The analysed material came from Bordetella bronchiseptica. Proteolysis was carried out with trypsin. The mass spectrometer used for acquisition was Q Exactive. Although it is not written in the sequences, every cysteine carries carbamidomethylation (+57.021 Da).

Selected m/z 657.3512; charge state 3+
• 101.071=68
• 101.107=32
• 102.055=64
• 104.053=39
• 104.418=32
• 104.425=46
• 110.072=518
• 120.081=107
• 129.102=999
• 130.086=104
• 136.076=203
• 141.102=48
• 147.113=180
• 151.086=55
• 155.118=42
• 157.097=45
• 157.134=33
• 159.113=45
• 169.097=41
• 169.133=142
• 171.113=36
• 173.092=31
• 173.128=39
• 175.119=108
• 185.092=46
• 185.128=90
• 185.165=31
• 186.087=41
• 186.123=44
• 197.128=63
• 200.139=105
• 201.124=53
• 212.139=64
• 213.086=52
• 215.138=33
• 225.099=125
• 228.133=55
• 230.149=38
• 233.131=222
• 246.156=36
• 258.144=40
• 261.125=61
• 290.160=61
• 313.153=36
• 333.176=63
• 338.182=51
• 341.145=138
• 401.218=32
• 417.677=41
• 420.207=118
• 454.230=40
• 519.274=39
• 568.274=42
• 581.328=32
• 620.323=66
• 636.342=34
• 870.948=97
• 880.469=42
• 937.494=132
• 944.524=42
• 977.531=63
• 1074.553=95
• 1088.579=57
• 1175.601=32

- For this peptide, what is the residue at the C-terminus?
  K, that is, lysine.

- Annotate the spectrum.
  147.113 -> y1 | 333.176 -> y3 | 420.207 -> y4 | 519.274 -> y5 | 620.323 -> y6 | 880.469 -> y8 | 937.494 -> y9 | 1074.553 -> y10 | 870.948 -> y16++ | 230.149 -> b2 | 129.102 -> y1-H2O | 130.086 -> y1-NH3 | 258.144 -> y2-H2O | 212.139 -> b2-H2O | 101.107 -> a1 | 341.145 -> internal-PDQ | 454.230 -> internal-PDQL | 568.274 -> internal-PDQLN | 101.071 -> immonium Q | 102.055 -> immonium E | 110.072 -> immonium H | 120.081 -> immonium F

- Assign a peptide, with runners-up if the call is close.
  KTPDQLNVHGFITVSGEK (secure, 99%)